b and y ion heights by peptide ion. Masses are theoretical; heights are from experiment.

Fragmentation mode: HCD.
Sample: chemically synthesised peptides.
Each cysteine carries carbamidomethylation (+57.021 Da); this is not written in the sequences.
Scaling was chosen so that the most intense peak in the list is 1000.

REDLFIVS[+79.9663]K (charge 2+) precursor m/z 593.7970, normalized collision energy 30
147.113 / 110 <y1+>,
314.111 / 80 <y2+>,
401.178 / 180 <b3+>,
514.262 / 130 <b4+>,
661.330 / 560 <b5+>,
774.414 / 1000 <b6+>,
786.416 / 30 <y6+>,
873.483 / 360 <b7+>

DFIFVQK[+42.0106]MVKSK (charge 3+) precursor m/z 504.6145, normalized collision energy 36
147.113 / 290 <y1+>,
234.145 / 660 <y2+>,
263.103 / 1000 <b2+>,
362.240 / 450 <y3+>,
445.760 / 230 <y7++>,
461.308 / 360 <y4+>,
495.294 / 530 <y8++>,
568.828 / 550 <y9++>,
592.349 / 470 <y5+>,
625.370 / 220 <y10++>,
762.454 / 830 <y6+>,
890.513 / 760 <y7+>,
989.581 / 460 <y8+>

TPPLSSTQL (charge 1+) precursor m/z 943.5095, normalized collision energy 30
199.108 / 660 <b2+>,
296.160 / 400 <b3+>,
409.245 / 500 <b4+>,
496.277 / 350 <b5+>,
535.272 / 120 <y5+>,
583.309 / 170 <b6+>,
684.356 / 170 <b7+>,
745.409 / 370 <y7+>,
812.415 / 280 <b8+>,
842.462 / 1000 <y8+>

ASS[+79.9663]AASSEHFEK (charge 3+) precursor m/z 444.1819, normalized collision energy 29
147.113 / 420 <y1+>,
159.076 / 450 <b2+>,
276.155 / 160 <y2+>,
280.645 / 90 <y4++>,
388.682 / 150 <y6++>,
423.224 / 340 <y3+>,
432.198 / 690 <y7++>,
467.717 / 990 <y8++>,
503.235 / 240 <y9++>,
560.283 / 380 <y4+>,
689.325 / 170 <y5+>,
776.357 / 590 <y6+>,
863.389 / 1000 <y7+>,
934.427 / 380 <y8+>